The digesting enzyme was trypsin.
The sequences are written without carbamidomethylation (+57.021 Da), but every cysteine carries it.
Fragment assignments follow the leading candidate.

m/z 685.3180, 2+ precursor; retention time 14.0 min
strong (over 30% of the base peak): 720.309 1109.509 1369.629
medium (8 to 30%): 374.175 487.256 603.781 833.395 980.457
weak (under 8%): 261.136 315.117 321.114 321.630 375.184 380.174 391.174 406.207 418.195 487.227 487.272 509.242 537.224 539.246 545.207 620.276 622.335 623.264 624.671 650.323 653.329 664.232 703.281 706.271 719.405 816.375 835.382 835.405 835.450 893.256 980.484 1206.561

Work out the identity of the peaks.
y4	406.207
y6 +GC	623.264
y7 +P	720.309
y8 +L	833.395
y9 +F	980.457
y10 +E	1109.509
y11 +P	1206.561
y11++	603.781
b4	537.224
b5 +L	650.323
y7-NH3	703.281
y8-NH3	816.375
a4	509.242
p	1369.629
int(PEF)	374.175
int(PEFL)	487.256

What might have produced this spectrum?
YPEFLPGCSGSR (confident, 99%)

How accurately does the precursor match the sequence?
That is an error of +6.0 ppm, since the calculated m/z is 685.3139.

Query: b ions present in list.
b4 and b5.

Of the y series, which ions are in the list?
y4, y6, y7, y8, y9, y10 and y11.

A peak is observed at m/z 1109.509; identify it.
The signal at m/z 1109.509 corresponds to y10, namely the last 10 residues (EFLPGCSGSR), charge 1+.